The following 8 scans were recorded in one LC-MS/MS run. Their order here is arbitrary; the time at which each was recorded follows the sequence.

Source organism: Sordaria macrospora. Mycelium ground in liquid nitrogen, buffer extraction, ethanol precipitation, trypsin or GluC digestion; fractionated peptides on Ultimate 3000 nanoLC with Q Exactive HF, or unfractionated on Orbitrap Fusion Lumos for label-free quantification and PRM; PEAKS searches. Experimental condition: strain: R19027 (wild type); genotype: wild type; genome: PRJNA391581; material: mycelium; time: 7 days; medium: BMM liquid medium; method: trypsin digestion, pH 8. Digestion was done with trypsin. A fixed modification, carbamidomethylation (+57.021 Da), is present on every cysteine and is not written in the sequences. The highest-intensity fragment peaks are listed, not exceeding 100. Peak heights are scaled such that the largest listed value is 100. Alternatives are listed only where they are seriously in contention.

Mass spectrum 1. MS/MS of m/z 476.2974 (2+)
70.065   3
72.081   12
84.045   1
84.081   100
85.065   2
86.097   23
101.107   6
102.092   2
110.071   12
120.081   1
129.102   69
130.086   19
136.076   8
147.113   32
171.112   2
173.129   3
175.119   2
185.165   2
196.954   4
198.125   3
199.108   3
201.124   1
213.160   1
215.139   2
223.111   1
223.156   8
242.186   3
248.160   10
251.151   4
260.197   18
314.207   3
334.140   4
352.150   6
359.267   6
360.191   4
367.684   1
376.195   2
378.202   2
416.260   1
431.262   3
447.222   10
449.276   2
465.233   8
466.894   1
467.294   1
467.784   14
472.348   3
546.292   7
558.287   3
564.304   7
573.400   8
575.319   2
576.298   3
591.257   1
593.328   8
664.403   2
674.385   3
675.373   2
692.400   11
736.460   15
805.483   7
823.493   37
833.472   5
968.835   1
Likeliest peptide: KSYTLVLK (confidence 99%)
Ions assigned:
72.081  Imm-V
84.081  Imm-K-NH3
86.097  Imm-L/I
101.107  a1+
129.102  y1-H2O+
130.086  y1-NH3+
136.076  Imm-Y
147.113  y1+
185.165  internal LV-CO
198.125  b2-H2O+
199.108  b2-NH3+
213.160  internal LV
215.139  internal TL
242.186  y2-H2O+
260.197  y2+
314.207  internal TLV
334.140  internal SYT-H2O
352.150  internal SYT
359.267  y3+
360.191  internal YTL-H2O
378.202  internal YTL
465.233  internal SYTL
467.294  precursor-H2O++
467.784  precursor-NH3++
472.348  y4+
573.400  y5+
575.319  b5-H2O+
576.298  b5-NH3+
593.328  b5+
664.403  a6+
674.385  b6-H2O+
675.373  b6-NH3+
692.400  b6+
736.460  y6+
805.483  b7+
823.493  y7+
Recorded at 20.7 min

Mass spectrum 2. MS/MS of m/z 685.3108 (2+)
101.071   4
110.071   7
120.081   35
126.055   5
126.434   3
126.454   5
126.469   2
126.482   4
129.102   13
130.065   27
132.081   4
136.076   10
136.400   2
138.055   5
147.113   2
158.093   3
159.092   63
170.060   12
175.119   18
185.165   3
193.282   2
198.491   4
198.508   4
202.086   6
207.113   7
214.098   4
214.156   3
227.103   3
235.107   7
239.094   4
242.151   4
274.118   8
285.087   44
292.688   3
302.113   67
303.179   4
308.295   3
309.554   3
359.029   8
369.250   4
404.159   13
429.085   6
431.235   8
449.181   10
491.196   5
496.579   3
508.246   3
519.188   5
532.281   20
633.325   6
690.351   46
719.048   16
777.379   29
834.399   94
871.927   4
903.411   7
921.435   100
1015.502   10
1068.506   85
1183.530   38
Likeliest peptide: WDFSGSGTTQQR (confidence 99%)
Ions assigned:
101.071  Imm-Q
120.081  Imm-F
158.093  y1-NH3+
159.092  Imm-W
175.119  y1+
207.113  internal FS-CO
235.107  internal FS
274.118  a2+
302.113  b2+
303.179  y2+
431.235  y3+
449.181  b3+
532.281  y4+
633.325  y5+
690.351  y6+
777.379  y7+
834.399  y8+
921.435  y9+
1068.506  y10+
1183.530  y11+
Recorded at 32.4 min

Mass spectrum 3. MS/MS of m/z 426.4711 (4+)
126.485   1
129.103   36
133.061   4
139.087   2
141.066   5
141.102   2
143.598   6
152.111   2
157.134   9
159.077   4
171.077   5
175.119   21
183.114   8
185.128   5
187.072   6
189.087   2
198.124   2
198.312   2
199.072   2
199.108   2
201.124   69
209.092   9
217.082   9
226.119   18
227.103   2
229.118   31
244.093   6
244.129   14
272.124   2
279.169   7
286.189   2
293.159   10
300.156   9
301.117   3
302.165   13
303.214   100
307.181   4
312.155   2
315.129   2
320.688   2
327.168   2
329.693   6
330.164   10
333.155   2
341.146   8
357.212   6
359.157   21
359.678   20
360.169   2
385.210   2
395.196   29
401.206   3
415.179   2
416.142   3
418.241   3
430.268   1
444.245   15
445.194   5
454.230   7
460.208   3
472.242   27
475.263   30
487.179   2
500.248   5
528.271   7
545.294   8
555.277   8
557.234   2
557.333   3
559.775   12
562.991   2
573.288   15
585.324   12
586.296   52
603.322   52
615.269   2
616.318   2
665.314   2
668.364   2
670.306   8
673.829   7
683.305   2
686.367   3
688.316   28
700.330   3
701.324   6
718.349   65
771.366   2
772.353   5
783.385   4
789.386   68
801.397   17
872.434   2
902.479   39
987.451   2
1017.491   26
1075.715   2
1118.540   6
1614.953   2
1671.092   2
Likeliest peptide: IDKDITDLADQGDKR (confidence 99%)
Ions assigned:
143.598  y2-NH3++
152.111  y2++
157.134  internal LA-CO
159.077  internal AD-CO
175.119  y1+
185.128  internal LA
187.072  internal AD
189.087  internal TD-CO
199.072  internal TD-H2O
201.124  a2+
217.082  internal TD
229.118  b2+
244.093  internal DQ
244.129  internal DK
286.189  y2-NH3+
293.159  y5-H2O++
300.156  internal DLA
302.165  y5++
303.214  y2+
312.155  internal DIT-H2O
315.129  internal ADQ
330.164  internal DIT
357.212  b3+
359.157  internal DKD
359.678  y6++
395.196  y7++
401.206  b7++
415.179  internal DLAD
416.142  internal DQGD
418.241  y3+
444.245  a4+
445.194  internal DITD
454.230  b4-H2O+
472.242  b4+
475.263  y4+
500.248  y9-H2O++
557.333  a5+
559.775  y10++
585.324  b5+
586.296  y5-NH3+
603.322  y5+
616.318  y11++
665.314  y12-NH3++
668.364  b6-H2O+
673.829  y12++
686.367  b6+
701.324  y6-NH3+
718.349  y6+
772.353  y7-NH3+
783.385  b7-H2O+
789.386  y7+
801.397  b7+
902.479  y8+
1017.491  y9+
1118.540  y10+
Recorded at 26.8 min

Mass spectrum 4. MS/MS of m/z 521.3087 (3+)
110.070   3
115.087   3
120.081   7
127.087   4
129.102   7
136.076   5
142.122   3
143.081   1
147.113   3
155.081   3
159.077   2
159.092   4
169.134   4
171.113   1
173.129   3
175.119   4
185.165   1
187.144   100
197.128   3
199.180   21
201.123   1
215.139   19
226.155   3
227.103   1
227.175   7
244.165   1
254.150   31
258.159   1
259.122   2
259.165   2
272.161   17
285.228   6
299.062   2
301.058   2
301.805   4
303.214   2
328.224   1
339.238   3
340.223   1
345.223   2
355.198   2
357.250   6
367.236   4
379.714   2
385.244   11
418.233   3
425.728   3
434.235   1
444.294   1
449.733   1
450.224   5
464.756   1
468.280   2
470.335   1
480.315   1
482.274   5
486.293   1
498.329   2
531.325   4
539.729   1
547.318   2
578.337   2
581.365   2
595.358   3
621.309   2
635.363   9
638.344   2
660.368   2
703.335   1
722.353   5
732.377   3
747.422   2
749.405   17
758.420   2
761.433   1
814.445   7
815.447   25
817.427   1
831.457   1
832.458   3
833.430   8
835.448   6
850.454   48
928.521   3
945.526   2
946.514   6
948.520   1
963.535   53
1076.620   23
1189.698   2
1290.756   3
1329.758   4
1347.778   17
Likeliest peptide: TLGTLIITNGQFRK (confidence 99%)
Ions assigned:
120.081  Imm-F
129.102  y1-H2O+
147.113  y1+
159.077  internal GT
171.113  internal LG
187.144  a2+
197.128  b2-H2O+
215.139  b2+
244.165  a3+
254.150  b3-H2O+
272.161  b3+
303.214  y2+
328.224  internal TLI
355.198  b4-H2O+
385.244  internal LGTL
425.728  y7++
468.280  b5-H2O+
482.274  y8++
486.293  b5+
578.337  y4+
581.365  b6-H2O+
595.358  y10++
635.363  y5+
732.377  y6-NH3+
749.405  y6+
833.430  y7-NH3+
850.454  y7+
945.526  y8-H2O+
946.514  y8-NH3+
963.535  y8+
1076.620  y9+
1189.698  y10+
1290.756  y11+
1329.758  y12-H2O+
1347.778  y12+
Another precursor seems to contribute: LIGPESVIGR, charge 2, m/z 520.81; its peaks: y1+ 175.119, b2+ 227.175, y3+ 345.223, y4+ 444.294, y5+ 531.325, y6+ 660.368, y8+ 814.445
Recorded at 48.4 min

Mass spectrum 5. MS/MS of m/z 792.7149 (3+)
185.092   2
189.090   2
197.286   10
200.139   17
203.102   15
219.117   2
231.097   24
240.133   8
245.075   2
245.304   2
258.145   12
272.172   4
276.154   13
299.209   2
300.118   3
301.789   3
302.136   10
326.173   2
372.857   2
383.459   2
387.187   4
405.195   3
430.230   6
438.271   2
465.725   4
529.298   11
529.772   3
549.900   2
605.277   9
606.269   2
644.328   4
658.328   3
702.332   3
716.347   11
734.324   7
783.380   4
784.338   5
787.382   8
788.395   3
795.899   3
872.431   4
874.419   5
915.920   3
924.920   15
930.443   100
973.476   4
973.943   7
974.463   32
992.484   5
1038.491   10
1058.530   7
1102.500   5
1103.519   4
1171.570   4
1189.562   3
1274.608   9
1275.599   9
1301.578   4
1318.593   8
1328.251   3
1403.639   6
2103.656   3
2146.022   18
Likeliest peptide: TEAKVEESVESEKPVEAEEEK (confidence 99%)
Ions assigned:
200.139  internal AK
203.102  y3++
231.097  b2+
258.145  y2-H2O+
276.154  y2+
299.209  internal AKV
302.136  b3+
326.173  internal PVE
387.187  y3-H2O+
405.195  y3+
430.230  b4+
465.725  y8++
529.298  b5+
529.772  y9++
605.277  y5+
658.328  b6+
702.332  y12++
734.324  y6+
787.382  b7+
874.419  b8+
915.920  y16-NH3++
930.443  y8+
973.476  b9+
973.943  y17++
1058.530  y9+
1171.570  b11-H2O+
1189.562  b11+
1274.608  y11+
1301.578  b12-NH3+
1318.593  b12+
1403.639  y12+
2146.022  y19+
Recorded at 20.2 min

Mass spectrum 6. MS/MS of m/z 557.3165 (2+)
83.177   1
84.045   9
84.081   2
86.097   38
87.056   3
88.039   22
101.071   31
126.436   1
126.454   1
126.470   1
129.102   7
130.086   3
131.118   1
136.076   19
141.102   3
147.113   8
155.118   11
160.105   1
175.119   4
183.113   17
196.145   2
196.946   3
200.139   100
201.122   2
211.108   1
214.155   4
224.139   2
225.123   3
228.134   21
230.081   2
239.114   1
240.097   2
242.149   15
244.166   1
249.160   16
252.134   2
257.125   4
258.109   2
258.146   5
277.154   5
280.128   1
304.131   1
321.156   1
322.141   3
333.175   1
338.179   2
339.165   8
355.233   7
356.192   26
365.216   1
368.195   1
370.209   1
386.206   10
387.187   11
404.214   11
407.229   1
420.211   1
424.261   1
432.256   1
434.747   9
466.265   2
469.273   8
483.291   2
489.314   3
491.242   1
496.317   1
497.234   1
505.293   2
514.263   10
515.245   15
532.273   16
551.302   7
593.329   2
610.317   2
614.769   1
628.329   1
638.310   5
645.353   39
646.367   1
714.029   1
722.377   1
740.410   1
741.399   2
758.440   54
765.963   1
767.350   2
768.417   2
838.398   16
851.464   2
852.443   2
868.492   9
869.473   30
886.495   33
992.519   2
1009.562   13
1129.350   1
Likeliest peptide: NLQLLQQEK (confidence 99%)
Ions assigned:
84.045  Imm-E-H2O
84.081  Imm-K-NH3
86.097  Imm-L/I
87.056  a1+
101.071  Imm-Q
129.102  y1-H2O+
130.086  y1-NH3+
147.113  y1+
200.139  a2+
211.108  b2-NH3+
214.155  internal LQ-CO
228.134  b2+
240.097  internal QE-H2O
242.149  internal LQ
257.125  internal QQ
258.109  internal QE
258.146  y2-H2O+
338.179  b3-H2O+
339.165  b3-NH3+
355.233  internal LQL
356.192  b3+
370.209  internal LQQ
386.206  y3-H2O+
387.187  y3-NH3+
404.214  y3+
434.747  y7-H2O++
469.273  b4+
483.291  internal QLLQ
514.263  y4-H2O+
515.245  y4-NH3+
532.273  y4+
628.329  y5-NH3+
645.353  y5+
758.440  y6+
868.492  y7-H2O+
869.473  y7-NH3+
886.495  y7+
Another precursor seems to contribute: YLAEFASGEK, charge 2, m/z 557.77; its peaks: b2+ 277.154, y3+ 333.175, y4+ 420.211, y5+ 491.242, y6+ 638.310, y8+ 838.398
Recorded at 32.8 min

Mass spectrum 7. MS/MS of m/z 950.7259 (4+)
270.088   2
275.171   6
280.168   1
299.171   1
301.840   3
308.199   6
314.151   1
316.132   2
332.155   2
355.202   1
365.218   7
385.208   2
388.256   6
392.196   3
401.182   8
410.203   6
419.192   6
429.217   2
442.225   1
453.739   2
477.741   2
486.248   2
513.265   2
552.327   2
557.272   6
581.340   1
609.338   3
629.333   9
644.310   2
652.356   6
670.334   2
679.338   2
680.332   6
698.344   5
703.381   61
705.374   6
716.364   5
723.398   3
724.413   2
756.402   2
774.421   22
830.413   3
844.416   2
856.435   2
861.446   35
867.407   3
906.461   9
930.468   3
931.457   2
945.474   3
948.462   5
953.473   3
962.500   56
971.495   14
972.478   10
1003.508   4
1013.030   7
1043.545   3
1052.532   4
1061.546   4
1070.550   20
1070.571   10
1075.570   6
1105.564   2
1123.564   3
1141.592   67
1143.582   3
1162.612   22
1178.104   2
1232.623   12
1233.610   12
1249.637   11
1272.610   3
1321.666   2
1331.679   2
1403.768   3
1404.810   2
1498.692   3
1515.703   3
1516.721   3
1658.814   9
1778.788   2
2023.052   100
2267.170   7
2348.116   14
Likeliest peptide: SPSFPLSPSAVAMSSSPFPPLGPPSQSSITSAPSMLQK (confidence 99%)
Ions assigned:
275.171  y2+
308.199  internal PPL
316.132  internal PSM
365.218  internal PPLG
385.208  internal LSPS
388.256  y3+
401.182  b4-H2O+
410.203  internal PPSQ
419.192  b4+
429.217  internal PSML
557.272  internal PSMLQ
609.338  internal PFPPLG
629.333  b6+
698.344  b7-H2O+
703.381  y6+
716.364  b7+
756.402  y7-H2O+
774.421  y7+
844.416  y8-NH3+
861.446  y8+
906.461  y18-NH3++
945.474  y9-NH3+
953.473  b10-H2O+
962.500  y9+
971.495  b10+
1003.508  y20-NH3++
1052.532  b11-H2O+
1070.550  b11+
1075.570  y10+
1123.564  b12-H2O+
1141.592  b12+
1162.612  y11+
1232.623  y12-NH3+
1249.637  y12+
1272.610  b13+
1321.666  y26-NH3++
1515.703  b16-H2O+
1658.814  y16+
2023.052  y20+
2267.170  y22+
Recorded at 101.3 min

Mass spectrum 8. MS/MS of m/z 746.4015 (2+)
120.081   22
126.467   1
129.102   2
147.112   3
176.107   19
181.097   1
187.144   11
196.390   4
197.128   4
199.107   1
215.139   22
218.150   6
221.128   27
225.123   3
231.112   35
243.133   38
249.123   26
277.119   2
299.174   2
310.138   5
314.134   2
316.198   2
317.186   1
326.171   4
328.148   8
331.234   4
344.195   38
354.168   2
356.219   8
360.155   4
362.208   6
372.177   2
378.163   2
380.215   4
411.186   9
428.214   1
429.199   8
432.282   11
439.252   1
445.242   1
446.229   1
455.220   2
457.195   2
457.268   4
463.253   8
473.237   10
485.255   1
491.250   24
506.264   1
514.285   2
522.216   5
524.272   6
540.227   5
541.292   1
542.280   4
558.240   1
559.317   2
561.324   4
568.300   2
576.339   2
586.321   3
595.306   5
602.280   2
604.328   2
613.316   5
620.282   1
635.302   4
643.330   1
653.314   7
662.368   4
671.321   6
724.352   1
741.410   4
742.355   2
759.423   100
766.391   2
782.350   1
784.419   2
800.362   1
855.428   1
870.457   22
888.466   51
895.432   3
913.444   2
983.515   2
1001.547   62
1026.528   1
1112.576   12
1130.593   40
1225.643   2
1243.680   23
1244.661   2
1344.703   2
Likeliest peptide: FTLEIEPTETIAK (confidence 99%)
Ions assigned:
120.081  Imm-F
129.102  y1-H2O+
147.112  y1+
181.097  internal PT-H2O
187.144  internal TL-CO
197.128  internal TL-H2O
199.107  internal PT
215.139  internal TL
218.150  y2+
221.128  a2+
225.123  internal LE-H2O
231.112  b2-H2O+
243.133  internal LE
249.123  b2+
310.138  internal EPT-H2O
328.148  internal EPT
331.234  y3+
344.195  b3-H2O+
354.168  internal EIE-H2O
356.219  internal LEI
362.208  b3+
372.177  internal EIE
380.215  y7++
429.199  internal PTET
432.282  y4+
457.195  internal EPTE
457.268  internal TLEI
463.253  a4+
473.237  b4-H2O+
491.250  b4+
542.280  internal PTETI
561.324  y5+
576.339  a5+
586.321  b5-H2O+
604.328  b5+
613.316  internal PTETIA
662.368  y6+
741.410  y7-H2O+
759.423  y7+
870.457  y8-H2O+
888.466  y8+
1001.547  y9+
1112.576  y10-H2O+
1130.593  y10+
1243.680  y11+
Recorded at 64.7 min